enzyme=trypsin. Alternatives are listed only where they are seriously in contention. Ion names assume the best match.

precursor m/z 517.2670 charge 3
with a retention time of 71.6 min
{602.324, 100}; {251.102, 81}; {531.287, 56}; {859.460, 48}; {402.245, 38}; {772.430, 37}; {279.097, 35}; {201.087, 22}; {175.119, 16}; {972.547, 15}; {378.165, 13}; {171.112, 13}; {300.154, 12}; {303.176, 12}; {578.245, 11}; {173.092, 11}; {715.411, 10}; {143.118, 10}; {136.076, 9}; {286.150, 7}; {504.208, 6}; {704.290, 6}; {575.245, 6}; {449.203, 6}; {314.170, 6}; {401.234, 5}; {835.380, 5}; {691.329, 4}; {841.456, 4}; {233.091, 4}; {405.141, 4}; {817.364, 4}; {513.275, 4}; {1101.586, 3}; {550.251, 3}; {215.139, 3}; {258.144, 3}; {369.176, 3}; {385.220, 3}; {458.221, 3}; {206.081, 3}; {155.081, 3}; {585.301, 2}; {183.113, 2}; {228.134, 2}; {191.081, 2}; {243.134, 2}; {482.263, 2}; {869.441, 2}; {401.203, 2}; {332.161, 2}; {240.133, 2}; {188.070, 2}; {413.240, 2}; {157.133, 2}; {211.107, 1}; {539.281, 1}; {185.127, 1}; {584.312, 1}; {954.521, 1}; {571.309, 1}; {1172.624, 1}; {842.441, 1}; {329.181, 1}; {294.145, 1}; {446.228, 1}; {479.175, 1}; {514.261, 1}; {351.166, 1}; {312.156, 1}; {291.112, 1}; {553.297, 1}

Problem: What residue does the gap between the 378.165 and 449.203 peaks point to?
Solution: For a gap of 71.038, the match is alanine (A), with residue mass 71.037.

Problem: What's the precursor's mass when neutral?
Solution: The calculation (m/z − 1.00728) × 3 returns 1548.779 Da.

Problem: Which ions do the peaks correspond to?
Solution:
y1	175.119
y2	303.176
y3	402.245
y4	531.287
y5	602.324
y6	715.411
y7	772.430
y8	859.460
y9	972.547
y10	1101.586
y11	1172.624
b2	279.097
b3	378.165
b4	449.203
b5	578.245
b6	691.329
b8	835.380
y2-17	286.150
y3-17	385.220
y4-18	513.275
y4-17	514.261
y5-18	584.312
y5-17	585.301
y8-18	841.456
y8-17	842.441
b8-18	817.364
a2	251.102
a5	550.251
int VA-28	143.118
int LA-28	157.133
int VA	171.112
int AE-28	173.092
int LA	185.127
int AE	201.087
int EL-28	215.139
int VQ	228.134
int LSG-18	240.133
int EL	243.134
int LSG	258.144
int VAE	300.154
int AEL	314.170
int SGLA	329.181
int AELS	401.203
int VAEL	413.240
imm. Y	136.076

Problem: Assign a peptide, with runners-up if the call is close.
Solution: DYVAELSGLAEVQR
Chance of being right: 99%
Alternative assignments: -

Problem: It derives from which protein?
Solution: Ubiquitin-like modifier-activating enzyme ATG7 (SMACR_06539, A0A8S8ZXM5), residues 655 to 668 (not unique: other genes encoding it, 1).

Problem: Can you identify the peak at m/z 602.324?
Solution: What appears at m/z 602.324 is y5, namely the last 5 residues (AEVQR), charge 1+.

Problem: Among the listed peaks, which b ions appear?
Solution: b2, b3, b4, b5, b6 and b8.